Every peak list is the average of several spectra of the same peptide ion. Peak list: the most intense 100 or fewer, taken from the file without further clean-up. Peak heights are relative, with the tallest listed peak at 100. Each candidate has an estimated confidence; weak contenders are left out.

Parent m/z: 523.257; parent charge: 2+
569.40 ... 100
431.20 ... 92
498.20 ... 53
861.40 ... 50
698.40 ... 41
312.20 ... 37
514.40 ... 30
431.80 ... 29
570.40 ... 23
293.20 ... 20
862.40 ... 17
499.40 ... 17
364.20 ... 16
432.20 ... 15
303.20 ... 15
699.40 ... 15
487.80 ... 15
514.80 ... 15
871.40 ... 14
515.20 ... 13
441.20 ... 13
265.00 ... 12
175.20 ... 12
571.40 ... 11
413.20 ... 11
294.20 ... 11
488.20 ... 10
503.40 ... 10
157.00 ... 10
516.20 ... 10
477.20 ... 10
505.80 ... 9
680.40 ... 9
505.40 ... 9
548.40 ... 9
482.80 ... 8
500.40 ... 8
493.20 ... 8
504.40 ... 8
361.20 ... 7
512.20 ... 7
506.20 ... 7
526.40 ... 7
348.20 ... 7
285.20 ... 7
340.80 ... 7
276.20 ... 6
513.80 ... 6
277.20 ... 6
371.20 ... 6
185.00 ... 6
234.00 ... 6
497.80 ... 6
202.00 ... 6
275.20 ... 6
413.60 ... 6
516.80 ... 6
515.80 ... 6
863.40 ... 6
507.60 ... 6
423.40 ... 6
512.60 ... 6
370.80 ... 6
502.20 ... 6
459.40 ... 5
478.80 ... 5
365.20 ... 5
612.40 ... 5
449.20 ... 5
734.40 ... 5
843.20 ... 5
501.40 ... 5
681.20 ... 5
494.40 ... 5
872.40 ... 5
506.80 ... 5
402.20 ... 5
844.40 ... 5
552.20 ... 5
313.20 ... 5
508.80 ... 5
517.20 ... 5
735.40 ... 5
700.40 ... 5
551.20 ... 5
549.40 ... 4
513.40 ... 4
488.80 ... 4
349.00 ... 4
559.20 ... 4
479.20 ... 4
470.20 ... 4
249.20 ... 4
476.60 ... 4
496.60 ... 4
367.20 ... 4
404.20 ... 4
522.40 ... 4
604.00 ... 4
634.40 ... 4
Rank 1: ALYEAGEHR - high, 99%
Chemical formula: C45H68N14O15 | Theoretical neutral mass: 1044.4989 Da | Cleavages seen: 8 of 8 | Order not fixed by the main ion series: none
Fragment matches: y1 = 175.20 | y2 = 312.20 | b3 = 348.20 | y7^2 = 431.20 | y3 = 441.20 | b4 = 477.20 | y8^2 = 487.80 | y4 = 498.20 | y4 13C = 499.40 | p-H2O^2 = 514.40 | b5 = 548.40 | y5 = 569.40 | y5 13C = 570.40 | y6 = 698.40 | y6 13C = 699.40 | b7 = 734.40 | y7 = 861.40 | y7 13C = 862.40 | b8 = 871.40 | b8 13C = 872.40

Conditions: Species: Danio rerio. MS2 fragmentation method: CID. Low-resolution MS/MS; allow 0.5 m/z on fragment masses.